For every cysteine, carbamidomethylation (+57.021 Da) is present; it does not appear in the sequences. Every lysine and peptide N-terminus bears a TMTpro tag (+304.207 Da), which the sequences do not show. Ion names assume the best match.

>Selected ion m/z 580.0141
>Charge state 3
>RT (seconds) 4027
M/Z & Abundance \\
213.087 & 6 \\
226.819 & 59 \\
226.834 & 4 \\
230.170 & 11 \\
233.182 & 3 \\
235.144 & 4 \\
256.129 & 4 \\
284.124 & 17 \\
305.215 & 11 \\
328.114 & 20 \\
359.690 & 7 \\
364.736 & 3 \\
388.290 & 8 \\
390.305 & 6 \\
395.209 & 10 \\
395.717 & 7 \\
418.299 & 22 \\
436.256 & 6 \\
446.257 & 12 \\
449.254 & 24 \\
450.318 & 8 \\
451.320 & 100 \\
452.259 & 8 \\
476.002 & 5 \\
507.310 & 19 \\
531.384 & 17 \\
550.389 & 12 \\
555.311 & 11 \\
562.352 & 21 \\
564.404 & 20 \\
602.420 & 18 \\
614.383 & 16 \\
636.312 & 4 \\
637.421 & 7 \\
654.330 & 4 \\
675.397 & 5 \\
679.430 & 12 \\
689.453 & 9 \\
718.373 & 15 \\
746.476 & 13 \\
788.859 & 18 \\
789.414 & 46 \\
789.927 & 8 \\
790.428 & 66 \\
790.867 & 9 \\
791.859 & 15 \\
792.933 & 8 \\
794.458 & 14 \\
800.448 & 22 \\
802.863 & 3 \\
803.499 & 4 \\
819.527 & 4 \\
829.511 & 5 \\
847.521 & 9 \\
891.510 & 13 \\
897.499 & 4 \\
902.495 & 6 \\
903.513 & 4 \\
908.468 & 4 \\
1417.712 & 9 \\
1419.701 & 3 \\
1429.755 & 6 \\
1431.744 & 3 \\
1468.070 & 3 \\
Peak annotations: y1+ 451.320 | y2+ 564.404 | y3+ 679.430 | y4+ 794.458 | y5+ 891.510 | y5++ 446.257 | b1+ 418.299 | b2+ 531.384 | b3+ 602.420 | b4+ 689.453 | b5+ 746.476 | b6+ 847.521 | b6-H2O+ 829.511 | a1+ 390.305 | a6+ 819.527 | int. GTP 256.129 | int. PDD 328.114 | whole tag 305.215
Possible peptides:
#1 LIASGTPDDLK	near certain
Calculated mass: 1737.0169 Da
Share of listed intensity explained: 36%
Bond coverage: 10 of 10
Observed mass: 1737.020 Da
Probably co-isolated: SYYALAESVK (3+, m/z 580.33): y2+ 550.389 | b2+ 555.311 | y3+ 637.421 | b3+ 718.373 | b4+ 789.414 | b5+ 902.495

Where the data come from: Digested with trypsin. Run on Orbitrap Fusion Lumos.